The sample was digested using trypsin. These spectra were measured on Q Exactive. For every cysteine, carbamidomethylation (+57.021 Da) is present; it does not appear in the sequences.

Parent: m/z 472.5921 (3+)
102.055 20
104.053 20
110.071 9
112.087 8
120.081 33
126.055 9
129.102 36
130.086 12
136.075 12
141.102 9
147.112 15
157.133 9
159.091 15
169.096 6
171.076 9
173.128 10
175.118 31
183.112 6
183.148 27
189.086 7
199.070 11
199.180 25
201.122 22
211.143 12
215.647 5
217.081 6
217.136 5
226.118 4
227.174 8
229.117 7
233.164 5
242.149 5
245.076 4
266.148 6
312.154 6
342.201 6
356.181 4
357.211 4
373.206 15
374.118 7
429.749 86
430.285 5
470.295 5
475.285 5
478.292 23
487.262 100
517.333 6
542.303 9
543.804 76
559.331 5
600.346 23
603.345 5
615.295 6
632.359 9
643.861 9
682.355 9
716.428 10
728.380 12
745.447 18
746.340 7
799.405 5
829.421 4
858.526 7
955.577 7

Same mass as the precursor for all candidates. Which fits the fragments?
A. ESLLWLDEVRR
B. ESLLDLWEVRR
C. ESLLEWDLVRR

The answer is ESLLDLWEVRR, option B.

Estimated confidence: near certain
Assigned peaks: y(1) = 175.118, y(3) = 430.285, y(3)^2 = 215.647, y(4) = 559.331, y(5)^2 = 373.206, y(6)^2 = 429.749, y(7)^2 = 487.262, y(8)^2 = 543.804, y(9)^2 = 600.346, y(10)^2 = 643.861, b(2) = 217.081, y(4)-17 = 542.303, y(5)-17 = 728.380, b(2)-18 = 199.070, b(3)-18 = 312.154, a(1) = 102.055, a(2) = 189.086, int(SL-28) = 173.128, int(SL-18) = 183.112, int(LL-28) = 199.180, int(SL) = 201.122, int(LL) = 227.174, int(LD) = 229.117, int(LLD) = 342.201, imm R-17 = 112.087, imm W = 159.091
Likely also present: LKDEEMLAPILDKLEK, 4+, precursor 472.01. Ions: y(1) = 147.112, b(3) = 357.211, y(4) = 517.333, b(5) = 615.295, y(5) = 632.359, y(6) = 745.447, b(6) = 746.340, y(7) = 858.526, y(8) = 955.577